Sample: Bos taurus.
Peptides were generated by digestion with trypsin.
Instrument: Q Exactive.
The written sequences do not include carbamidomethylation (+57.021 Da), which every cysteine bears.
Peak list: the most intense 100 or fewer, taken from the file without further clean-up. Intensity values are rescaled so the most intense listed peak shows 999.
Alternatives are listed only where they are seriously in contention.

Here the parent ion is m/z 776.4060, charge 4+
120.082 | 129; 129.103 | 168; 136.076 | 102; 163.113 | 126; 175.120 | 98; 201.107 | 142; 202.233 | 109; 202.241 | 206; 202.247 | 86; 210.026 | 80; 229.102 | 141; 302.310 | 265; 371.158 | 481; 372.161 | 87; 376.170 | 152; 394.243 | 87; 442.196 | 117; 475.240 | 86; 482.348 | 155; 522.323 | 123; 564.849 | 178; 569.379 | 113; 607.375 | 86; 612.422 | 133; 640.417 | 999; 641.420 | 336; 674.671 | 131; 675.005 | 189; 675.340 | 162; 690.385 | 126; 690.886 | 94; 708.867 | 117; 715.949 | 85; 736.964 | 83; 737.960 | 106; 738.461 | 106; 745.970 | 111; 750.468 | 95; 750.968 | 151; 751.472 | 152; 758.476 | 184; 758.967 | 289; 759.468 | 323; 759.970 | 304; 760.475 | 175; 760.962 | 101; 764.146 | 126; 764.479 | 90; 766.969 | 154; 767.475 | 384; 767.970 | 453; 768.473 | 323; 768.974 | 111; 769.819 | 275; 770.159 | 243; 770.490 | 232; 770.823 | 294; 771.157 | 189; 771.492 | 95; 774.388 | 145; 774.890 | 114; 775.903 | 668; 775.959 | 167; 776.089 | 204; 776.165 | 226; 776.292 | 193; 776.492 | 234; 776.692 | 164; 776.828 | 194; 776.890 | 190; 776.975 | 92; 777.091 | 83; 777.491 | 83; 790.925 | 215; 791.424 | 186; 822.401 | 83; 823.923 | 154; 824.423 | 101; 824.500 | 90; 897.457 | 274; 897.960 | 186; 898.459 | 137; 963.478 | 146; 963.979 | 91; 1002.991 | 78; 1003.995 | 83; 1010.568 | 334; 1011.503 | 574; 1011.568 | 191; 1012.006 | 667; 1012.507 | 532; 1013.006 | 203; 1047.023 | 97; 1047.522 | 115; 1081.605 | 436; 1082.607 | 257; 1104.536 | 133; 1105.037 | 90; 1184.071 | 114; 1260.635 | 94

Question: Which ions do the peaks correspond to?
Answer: 1260.635 y10, 708.867 y12²⁺, 774.388 y13²⁺, 823.923 y14²⁺, 897.457 y15²⁺, 1011.503 y17²⁺, 674.671 y17³⁺, 1047.023 y18²⁺, 1104.536 y19²⁺, 482.348 b4, 569.379 b5, 640.417 b6, 824.500 b8, 1010.568 b10, 1081.605 b11, 129.103 y1-H2O, 1002.991 y17-NH3²⁺, 612.422 a6, 371.158 internal PSAD, 376.170 internal PMF, 442.196 internal PSADA, 475.240 internal PMFV, 120.082 Imm-F, 136.076 Imm-Y, 372.161 internal PSAD isotope, 641.420 b6 isotope, 675.005 y17³⁺ isotope, 675.340 y17³⁺ 2nd isotope, 774.890 y13²⁺ isotope, 824.423 y14²⁺ isotope, 897.960 y15²⁺ isotope, 898.459 y15²⁺ 2nd isotope, 1011.568 b10 isotope, 1012.006 y17²⁺ isotope, 1012.507 y17²⁺ 2nd isotope, 1013.006 y17²⁺ 3rd isotope, 1047.522 y18²⁺ isotope, 1082.607 b11 isotope, 1105.037 y19²⁺ isotope

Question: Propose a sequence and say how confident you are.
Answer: RVIISAPSADAPMFVMGVNHEKYNNTLK
Match probability: 0.99
Competing matches: none close

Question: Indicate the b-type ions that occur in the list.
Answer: b4, b5, b6, b8, b10 and b11.

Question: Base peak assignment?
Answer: It is b6 at m/z 640.417: the first 6 residues (RVIISA), charge 1+.